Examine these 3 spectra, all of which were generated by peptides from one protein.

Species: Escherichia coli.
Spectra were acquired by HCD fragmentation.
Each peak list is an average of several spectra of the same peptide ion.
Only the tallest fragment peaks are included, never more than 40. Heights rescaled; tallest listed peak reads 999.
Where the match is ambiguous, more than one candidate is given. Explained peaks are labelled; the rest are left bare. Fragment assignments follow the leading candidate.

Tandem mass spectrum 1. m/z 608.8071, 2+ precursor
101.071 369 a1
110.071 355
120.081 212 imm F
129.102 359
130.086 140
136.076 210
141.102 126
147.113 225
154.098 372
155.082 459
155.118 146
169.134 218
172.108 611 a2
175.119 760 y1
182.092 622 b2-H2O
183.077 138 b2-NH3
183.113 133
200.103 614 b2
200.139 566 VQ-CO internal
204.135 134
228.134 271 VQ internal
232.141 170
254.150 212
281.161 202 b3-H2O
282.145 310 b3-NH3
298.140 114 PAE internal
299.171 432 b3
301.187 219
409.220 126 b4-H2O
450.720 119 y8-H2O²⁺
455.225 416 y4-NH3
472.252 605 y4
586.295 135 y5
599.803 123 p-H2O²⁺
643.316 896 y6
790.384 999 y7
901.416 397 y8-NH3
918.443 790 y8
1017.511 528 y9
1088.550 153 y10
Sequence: QAVQFGNPAER
Estimated probability: 0.99

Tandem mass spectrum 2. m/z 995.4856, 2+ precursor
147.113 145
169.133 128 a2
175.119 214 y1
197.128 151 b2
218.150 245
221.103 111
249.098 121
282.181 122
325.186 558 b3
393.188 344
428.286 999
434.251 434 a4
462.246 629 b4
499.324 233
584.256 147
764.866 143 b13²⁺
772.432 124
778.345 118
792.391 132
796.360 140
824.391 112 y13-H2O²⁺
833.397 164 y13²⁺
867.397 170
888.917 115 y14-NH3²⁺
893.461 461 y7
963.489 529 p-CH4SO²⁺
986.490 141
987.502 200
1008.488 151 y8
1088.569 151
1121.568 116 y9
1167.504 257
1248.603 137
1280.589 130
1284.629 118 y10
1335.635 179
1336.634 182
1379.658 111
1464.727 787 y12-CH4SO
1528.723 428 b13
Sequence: PVQHPM[Oxidation]YIDGQFVTWR
Estimated probability: 0.99

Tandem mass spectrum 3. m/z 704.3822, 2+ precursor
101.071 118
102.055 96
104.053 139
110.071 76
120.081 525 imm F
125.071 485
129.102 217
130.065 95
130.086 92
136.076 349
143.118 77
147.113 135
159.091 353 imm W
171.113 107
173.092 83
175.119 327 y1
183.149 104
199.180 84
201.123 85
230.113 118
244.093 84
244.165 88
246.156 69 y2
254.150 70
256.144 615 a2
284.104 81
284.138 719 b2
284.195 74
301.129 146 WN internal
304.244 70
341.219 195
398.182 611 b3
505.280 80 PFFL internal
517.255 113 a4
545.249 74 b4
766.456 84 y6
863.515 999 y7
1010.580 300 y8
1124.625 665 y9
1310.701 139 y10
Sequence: PWNFPFFLIAR
Estimated probability: 0.99

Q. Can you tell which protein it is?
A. Lactaldehyde dehydrogenase (aldA, P25553).

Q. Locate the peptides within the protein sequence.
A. PVQHPMYIDGQFVTWR (4-19), PWNFPFFLIAR (151-161), QAVQFGNPAER (310-320).

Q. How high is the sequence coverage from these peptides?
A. That is 38 of 479 residues, so 8%.